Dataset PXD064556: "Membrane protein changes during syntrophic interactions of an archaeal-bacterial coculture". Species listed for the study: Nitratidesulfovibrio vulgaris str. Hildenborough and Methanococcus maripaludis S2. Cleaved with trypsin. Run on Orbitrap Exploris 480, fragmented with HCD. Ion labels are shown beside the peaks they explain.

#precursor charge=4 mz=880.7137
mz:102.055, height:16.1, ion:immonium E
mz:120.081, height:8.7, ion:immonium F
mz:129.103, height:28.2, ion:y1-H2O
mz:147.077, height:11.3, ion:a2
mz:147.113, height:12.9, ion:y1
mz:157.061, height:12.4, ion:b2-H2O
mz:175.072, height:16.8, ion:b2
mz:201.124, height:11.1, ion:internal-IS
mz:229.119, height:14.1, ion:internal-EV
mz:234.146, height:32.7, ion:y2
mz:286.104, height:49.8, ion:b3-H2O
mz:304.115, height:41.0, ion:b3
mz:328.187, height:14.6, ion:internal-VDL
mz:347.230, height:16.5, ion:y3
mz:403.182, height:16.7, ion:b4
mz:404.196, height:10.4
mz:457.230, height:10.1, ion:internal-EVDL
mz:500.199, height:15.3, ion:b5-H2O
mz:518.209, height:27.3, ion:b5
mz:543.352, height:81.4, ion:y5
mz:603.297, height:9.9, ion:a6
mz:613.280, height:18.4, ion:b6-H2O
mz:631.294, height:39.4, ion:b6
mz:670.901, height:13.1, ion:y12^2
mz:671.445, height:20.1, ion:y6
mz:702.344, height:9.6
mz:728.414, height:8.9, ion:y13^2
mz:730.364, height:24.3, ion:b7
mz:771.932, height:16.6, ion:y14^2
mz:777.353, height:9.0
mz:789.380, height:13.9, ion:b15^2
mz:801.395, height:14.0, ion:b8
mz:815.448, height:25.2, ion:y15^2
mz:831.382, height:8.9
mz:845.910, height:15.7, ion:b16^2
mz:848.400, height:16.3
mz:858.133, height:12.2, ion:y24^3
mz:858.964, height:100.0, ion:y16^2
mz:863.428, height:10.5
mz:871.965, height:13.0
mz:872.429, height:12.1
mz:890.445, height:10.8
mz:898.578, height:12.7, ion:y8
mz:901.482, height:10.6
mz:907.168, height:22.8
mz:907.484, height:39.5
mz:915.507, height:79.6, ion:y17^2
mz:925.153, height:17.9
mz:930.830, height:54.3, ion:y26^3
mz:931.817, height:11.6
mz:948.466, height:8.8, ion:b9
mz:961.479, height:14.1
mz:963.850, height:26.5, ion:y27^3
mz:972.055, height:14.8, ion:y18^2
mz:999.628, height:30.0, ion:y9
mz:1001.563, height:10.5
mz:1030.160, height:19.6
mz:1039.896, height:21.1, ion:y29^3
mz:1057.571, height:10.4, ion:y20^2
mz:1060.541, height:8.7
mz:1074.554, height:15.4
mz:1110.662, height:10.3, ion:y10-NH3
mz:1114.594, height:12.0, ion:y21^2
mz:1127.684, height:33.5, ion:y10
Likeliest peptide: SSEVDLVAFTDKNGNIISSSDNVQTNLKPVISK [99%]
Mods: none | Precursor error: +4.3 ppm | Matched intensity: 80% | Bond coverage: 25 of 32 | From protein: Methyl-accepting chemotaxis protein (MMP0487, Q6LZY6) | Position in protein: 100-132 | Organism: Methanococcus maripaludis | Measured neutral mass: 3518.826 Da | Residues whose order the peaks leave open: T10-K12, G14-N15, N22-V23, N26-L27, P29-V30